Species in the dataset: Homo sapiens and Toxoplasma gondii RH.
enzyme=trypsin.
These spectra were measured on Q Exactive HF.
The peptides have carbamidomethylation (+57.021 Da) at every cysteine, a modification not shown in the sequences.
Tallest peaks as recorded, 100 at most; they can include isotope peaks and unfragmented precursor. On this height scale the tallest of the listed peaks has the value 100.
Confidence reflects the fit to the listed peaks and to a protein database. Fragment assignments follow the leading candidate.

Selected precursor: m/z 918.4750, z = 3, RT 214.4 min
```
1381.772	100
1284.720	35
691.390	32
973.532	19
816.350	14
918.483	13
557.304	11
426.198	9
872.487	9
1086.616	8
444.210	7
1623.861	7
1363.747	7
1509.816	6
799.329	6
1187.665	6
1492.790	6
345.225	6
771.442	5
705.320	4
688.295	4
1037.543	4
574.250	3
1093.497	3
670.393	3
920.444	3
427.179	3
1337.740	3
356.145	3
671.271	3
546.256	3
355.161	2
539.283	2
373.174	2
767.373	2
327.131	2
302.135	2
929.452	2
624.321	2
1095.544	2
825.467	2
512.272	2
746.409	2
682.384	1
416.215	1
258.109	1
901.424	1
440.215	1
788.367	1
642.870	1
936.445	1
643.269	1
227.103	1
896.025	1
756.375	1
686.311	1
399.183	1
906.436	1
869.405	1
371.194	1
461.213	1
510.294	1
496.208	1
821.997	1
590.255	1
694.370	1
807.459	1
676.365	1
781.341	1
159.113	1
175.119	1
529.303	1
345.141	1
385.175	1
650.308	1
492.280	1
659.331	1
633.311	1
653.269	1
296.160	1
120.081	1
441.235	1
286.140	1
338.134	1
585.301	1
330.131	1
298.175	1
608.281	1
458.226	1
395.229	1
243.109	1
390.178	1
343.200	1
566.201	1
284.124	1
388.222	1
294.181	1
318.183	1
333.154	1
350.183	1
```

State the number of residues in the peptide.
A total of 26 residues.

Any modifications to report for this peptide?
Yes - deamidation on N23.

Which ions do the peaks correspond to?
175.119: y1+, 345.225: y3+, 670.393: y6+, 771.442: y7+, 872.487: y8+, 973.532: y9+, 1086.616: y10+, 1187.665: y11+, 1284.720: y12+, 642.870: y12++, 1381.772: y13+, 691.390: y13++, 1509.816: y14+, 1623.861: y15+, 302.135: b3+, 373.174: b4+, 444.210: b5+, 1363.747: y13-H2O+, 682.384: y13-H2O++, 1492.790: y14-NH3+, 746.409: y14-H2O++, 284.124: b3-H2O+, 355.161: b4-H2O+, 426.198: b5-H2O+, 539.283: b6-H2O+, 159.113: a2+, 416.215: a5+, 227.103: int. PE, 243.109: int. NQ, 258.109: int. DAA, 286.140: int. VDA, 296.160: int. PPT, 330.131: int. EEA, 333.154: int. AFN, 338.134: int. PEE-H2O, 356.145: int. PEE, 371.194: int. DAAI, 390.178: int. FNQ, 461.213: int. AFNQ, 510.294: int. PPTLT, 574.250: int. PEEAF, 688.295: int. PEEAFN, 120.081: imm. F

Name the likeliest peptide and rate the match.
SVDAAIPEEAFNQPPTLTTTLPN[Deamidated]GIR 98%

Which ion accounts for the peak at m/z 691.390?
Ion: y13++. m/z: 691.390. Corresponds to the last 13 residues (PPTLTTTLPNGIR), charge 2+.